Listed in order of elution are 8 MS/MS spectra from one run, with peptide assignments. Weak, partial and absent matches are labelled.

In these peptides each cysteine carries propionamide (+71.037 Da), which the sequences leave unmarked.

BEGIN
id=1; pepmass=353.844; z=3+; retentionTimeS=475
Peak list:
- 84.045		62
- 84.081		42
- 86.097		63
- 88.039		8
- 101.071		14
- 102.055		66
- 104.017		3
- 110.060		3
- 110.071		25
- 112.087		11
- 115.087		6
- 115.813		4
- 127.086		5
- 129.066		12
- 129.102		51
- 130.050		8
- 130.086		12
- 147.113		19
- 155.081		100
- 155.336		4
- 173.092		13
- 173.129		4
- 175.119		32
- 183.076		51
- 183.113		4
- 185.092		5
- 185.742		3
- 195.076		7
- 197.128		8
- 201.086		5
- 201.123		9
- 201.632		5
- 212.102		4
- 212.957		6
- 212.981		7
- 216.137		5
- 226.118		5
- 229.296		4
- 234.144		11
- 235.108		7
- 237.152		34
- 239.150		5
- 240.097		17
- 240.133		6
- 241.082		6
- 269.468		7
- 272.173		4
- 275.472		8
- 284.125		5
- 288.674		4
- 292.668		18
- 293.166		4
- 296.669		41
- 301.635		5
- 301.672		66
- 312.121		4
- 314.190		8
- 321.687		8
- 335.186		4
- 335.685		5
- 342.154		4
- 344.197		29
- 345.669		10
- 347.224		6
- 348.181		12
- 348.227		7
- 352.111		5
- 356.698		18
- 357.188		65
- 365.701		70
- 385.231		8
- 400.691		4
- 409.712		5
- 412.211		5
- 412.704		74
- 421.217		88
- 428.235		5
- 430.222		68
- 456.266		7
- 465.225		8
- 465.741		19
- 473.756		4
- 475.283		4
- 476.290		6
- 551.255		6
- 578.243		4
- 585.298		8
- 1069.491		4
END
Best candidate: EAEQEAARR, 99%
Peak assignments:
* 421.217 = y7-H2O++
* 365.701 = y6++
* 430.222 = y7++
* 301.672 = y5++
* 102.055 = a1
* 357.188 = y6-NH3++
* 84.045 = immonium E-H2O
* 183.076 = b2-H2O
* 237.152 = y4++
* 175.119 = y1
* 465.741 = y8++
* 292.668 = y5-H2O++
* 356.698 = y6-H2O++
* 101.071 = immonium Q
* 173.092 = a2
* 112.087 = immonium R-NH3
* 385.231 = y3-NH3
* 314.190 = y2-NH3
* 456.266 = y4-NH3
* 201.086 = b2
* 201.632 = y3++
* 312.121 = b3-H2O

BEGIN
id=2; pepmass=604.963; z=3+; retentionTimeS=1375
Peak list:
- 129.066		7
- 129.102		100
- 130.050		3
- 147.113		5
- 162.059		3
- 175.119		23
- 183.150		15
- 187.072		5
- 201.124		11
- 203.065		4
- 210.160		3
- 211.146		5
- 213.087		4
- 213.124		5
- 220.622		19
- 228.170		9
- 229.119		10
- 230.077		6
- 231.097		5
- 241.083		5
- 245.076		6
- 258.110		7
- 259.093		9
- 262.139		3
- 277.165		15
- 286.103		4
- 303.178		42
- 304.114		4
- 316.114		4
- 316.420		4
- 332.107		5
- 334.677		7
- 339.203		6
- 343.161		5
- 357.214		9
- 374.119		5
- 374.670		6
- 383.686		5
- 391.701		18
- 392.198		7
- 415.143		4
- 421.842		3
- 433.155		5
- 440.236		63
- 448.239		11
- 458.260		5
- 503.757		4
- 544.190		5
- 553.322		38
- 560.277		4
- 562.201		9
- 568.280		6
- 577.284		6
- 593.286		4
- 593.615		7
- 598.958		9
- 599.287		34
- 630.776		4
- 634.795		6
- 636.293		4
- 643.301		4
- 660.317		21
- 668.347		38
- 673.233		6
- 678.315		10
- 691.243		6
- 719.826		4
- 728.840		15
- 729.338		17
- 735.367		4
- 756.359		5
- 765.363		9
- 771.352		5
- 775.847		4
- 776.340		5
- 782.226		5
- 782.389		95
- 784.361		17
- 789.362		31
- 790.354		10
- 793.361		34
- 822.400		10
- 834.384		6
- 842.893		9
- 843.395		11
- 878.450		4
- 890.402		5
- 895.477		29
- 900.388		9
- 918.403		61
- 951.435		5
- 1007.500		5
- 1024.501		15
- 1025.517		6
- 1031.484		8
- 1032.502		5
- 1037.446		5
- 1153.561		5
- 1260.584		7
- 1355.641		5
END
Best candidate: QM(+15.99)ENTAVQNEVQHLR, 40%
Peak assignments:
* 918.403 = b8
* 553.322 = y4
* 599.287 = prec-NH3+++
* 895.477 = y7
* 175.119 = y1
* 277.165 = y4++
* 448.239 = y7++
* 843.395 = y14++ isotope
* 790.354 = b7
* 842.893 = y14++
* 900.388 = b8-H2O
* 598.958 = prec-H2O+++
* 834.384 = y14-NH3++
* 890.402 = a8
* 343.161 = int NEV
* 503.757 = y8-NH3++
* 878.450 = y7-NH3

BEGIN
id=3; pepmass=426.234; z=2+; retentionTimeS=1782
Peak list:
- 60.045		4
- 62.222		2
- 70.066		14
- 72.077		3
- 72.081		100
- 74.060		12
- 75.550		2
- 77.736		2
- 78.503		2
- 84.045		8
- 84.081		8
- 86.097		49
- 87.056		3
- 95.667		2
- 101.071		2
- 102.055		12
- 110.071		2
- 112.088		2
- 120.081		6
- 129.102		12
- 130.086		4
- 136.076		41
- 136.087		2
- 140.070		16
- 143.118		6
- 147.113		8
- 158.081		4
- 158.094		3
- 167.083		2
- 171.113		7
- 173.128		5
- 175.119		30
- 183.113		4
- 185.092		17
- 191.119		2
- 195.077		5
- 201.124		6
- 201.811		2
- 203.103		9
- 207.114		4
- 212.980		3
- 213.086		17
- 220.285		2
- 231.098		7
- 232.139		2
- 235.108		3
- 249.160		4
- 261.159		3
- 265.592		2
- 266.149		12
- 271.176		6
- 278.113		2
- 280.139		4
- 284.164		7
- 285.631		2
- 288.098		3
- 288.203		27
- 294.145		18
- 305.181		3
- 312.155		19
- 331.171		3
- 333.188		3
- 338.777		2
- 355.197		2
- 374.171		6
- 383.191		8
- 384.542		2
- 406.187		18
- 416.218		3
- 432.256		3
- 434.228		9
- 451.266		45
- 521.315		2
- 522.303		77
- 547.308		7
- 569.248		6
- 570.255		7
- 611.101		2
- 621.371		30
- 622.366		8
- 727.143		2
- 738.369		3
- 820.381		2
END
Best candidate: ETVAYLR, 99%
Peak assignments:
* 72.081 = immonium V
* 522.303 = y4
* 86.097 = immonium L/I
* 451.266 = y3
* 136.076 = immonium Y
* 175.119 = y1
* 621.371 = y5
* 288.203 = y2
* 312.155 = b3-H2O
* 213.086 = b2-H2O
* 74.060 = immonium T
* 102.055 = a1
* 203.103 = a2
* 383.191 = b4-H2O
* 84.045 = immonium E-H2O
* 171.113 = int VA
* 231.098 = b2
* 271.176 = y2-NH3
* 201.124 = int TV
* 143.118 = int VA-CO
* 173.128 = int TV-CO
* 183.113 = int TV-H2O
* 207.114 = int AY-CO
* 158.094 = y1-NH3
* 235.108 = int AY
* 112.088 = immonium R-NH3

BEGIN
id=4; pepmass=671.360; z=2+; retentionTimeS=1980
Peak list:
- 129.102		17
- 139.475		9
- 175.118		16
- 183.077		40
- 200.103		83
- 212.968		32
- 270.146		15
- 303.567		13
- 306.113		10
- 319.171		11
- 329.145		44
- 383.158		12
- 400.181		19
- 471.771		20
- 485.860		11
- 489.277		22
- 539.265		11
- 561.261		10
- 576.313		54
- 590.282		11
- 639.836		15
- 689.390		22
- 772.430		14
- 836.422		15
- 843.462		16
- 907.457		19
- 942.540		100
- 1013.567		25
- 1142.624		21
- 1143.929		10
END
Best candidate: AQEAPTASQGLLR, 90%
Peak assignments:
* 942.540 = y9
* 200.103 = b2
* 329.145 = b3
* 183.077 = b2-NH3
* 1013.567 = y10
* 1142.624 = y11
* 471.771 = y9++
* 400.181 = b4
* 175.118 = y1
* 270.146 = int APT
* 383.158 = b4-NH3
Apparently also in the isolation window: LSSM(+15.99)AM(+15.99)ISGLSGR/2 at m/z 671.33, with y3 319.171, y5 489.277, y6 576.313, y7 689.390

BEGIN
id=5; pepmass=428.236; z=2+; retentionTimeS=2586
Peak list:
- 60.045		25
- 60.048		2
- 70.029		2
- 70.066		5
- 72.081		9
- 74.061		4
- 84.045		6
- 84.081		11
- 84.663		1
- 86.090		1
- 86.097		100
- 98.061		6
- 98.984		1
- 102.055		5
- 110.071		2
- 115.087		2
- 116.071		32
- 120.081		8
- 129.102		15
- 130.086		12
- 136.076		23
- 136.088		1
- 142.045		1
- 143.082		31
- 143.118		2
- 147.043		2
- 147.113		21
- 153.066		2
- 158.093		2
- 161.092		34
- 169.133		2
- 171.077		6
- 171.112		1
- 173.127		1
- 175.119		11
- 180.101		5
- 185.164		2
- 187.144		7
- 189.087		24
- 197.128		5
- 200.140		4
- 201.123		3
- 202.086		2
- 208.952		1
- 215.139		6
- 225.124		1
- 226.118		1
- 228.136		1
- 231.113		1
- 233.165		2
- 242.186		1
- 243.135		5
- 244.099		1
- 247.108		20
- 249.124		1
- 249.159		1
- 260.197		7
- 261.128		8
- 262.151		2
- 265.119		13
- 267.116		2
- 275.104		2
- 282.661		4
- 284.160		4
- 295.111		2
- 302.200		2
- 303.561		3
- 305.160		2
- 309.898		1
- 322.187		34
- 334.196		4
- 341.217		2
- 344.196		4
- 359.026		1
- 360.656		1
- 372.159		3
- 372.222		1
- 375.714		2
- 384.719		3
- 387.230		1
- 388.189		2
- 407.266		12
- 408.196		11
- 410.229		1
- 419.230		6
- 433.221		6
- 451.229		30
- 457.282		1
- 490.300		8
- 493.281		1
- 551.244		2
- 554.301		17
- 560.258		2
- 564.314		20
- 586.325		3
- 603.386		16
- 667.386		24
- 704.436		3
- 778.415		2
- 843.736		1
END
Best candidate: STLM(+15.99)FLK, 99%
Peak assignments:
* 86.097 = immonium L/I
* 161.092 = a2
* 60.045 = a1
* 667.386 = y5
* 189.087 = b2
* 147.113 = y1
* 554.301 = y4
* 603.386 = y5-CH4SO
* 129.102 = y1-H2O
* 407.266 = y3
* 130.086 = y1-NH3
* 84.081 = immonium K-NH3
* 408.196 = int LM(+15.99)F
* 120.081 = immonium F
* 261.128 = int LM(+15.99)
* 490.300 = y4-CH4SO
* 187.144 = int TL-CO
* 260.197 = y2
* 419.230 = prec-H2O++
* 171.077 = b2-H2O
* 215.139 = int TL
* 197.128 = int TL-H2O
* 74.061 = immonium T
* 284.160 = b3-H2O
* 334.196 = y5++
* 384.719 = y6++
* 704.436 = y6-CH4SO
* 295.111 = int M(+15.99)F
* 375.714 = y6-H2O++
* 267.116 = int M(+15.99)F-CO
* 242.186 = y2-H2O

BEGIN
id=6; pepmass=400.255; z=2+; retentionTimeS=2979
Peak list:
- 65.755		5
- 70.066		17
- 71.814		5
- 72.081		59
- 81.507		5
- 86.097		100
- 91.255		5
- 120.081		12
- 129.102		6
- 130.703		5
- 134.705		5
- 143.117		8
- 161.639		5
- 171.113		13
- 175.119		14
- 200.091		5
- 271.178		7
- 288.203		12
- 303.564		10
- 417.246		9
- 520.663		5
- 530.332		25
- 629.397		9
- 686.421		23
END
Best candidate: LGVLELR, 99%
Peak assignments:
* 86.097 = immonium L/I
* 72.081 = immonium V
* 530.332 = y4
* 686.421 = y6
* 175.119 = y1
* 171.113 = b2
* 288.203 = y2
* 417.246 = y3
* 629.397 = y5
* 143.117 = a2
* 271.178 = y2-NH3

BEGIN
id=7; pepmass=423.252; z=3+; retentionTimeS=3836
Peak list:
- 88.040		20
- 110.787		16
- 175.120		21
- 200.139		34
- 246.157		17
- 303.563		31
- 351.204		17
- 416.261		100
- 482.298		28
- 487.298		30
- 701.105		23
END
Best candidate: APVTLLDAAGLAR, 90%
Peak assignments:
* 416.261 = y4
* 487.298 = y5
* 482.298 = b5
* 175.120 = y1
* 88.040 = immonium D
* 246.157 = y2
* 351.204 = b4-H2O

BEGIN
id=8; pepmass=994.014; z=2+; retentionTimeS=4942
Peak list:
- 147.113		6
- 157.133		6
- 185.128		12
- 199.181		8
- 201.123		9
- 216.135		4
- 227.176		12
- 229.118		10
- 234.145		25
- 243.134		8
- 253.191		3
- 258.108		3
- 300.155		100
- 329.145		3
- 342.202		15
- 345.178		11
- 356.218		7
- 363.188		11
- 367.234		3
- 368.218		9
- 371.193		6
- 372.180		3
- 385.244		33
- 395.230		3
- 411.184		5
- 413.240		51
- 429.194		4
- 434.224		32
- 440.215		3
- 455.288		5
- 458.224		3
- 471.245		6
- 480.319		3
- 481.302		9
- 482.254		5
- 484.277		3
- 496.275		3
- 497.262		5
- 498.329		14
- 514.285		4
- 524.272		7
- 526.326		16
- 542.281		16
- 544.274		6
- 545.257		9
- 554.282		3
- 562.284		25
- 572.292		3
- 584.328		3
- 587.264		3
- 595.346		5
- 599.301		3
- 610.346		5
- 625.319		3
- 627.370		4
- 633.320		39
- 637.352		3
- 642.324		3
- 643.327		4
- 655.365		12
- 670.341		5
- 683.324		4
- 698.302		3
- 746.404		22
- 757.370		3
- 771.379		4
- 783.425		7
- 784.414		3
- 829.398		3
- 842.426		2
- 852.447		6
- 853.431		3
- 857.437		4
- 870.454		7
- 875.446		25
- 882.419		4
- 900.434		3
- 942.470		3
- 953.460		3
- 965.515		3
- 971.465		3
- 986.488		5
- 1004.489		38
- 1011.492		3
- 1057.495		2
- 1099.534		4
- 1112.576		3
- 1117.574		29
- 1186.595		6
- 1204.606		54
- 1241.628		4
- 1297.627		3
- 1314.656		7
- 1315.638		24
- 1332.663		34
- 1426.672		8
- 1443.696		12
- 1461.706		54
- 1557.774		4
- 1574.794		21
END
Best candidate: LADLLEQSLEELAQAESK, 99%
Peak assignments:
* 300.155 = b3
* 1204.606 = y11
* 1461.706 = y13
* 413.240 = b4
* 633.320 = y6
* 1004.489 = y9
* 1332.663 = y12
* 385.244 = a4
* 434.224 = y4
* 1117.574 = y10
* 234.145 = y2
* 875.446 = y8
* 562.284 = y5
* 1315.638 = y12-NH3
* 746.404 = y7
* 1574.794 = y14
* 526.326 = b5
* 342.202 = int DLL
* 498.329 = a5
* 227.176 = int LL
* 655.365 = b6
* 1443.696 = y13-H2O
* 185.128 = b2
* 363.188 = y3
* 345.178 = y3-H2O
* 229.118 = int DL
* 545.257 = y5-NH3
* 201.123 = int SL
* 243.134 = int LE
* 199.181 = int LL-CO
* 783.425 = b7
* 1314.656 = y12-H2O
* 356.218 = int LLE
* 870.454 = b8
* 471.245 = int DLLE
* 544.274 = y5-H2O
* 371.193 = int LEQ
* 852.447 = b8-H2O
* 1186.595 = y11-H2O
* 147.113 = y1
* 157.133 = a2
* 986.488 = y9-H2O
* 1557.774 = y14-NH3
* 216.135 = y2-H2O
* 1241.628 = b11
* 857.437 = y8-H2O
* 627.370 = a6
* 395.230 = b4-H2O
* 853.431 = b8-NH3
* 258.108 = int EQ
* 458.224 = int LEQS
* 637.352 = b6-H2O
* 329.145 = int QAE
* 484.277 = int LLEQ
* 1112.576 = b10

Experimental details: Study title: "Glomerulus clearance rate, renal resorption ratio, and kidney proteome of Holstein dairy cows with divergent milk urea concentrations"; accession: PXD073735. Species of origin: Bos taurus. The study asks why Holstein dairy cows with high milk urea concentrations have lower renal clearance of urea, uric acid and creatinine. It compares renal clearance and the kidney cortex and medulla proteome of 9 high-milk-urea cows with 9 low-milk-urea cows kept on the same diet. Experimental condition: strain: German Holstein; material: kidney cortex and medulla; medium: total mixed ration, 15% crude protein. The protease here was trypsin. Instrument of acquisition: Q Exactive HF.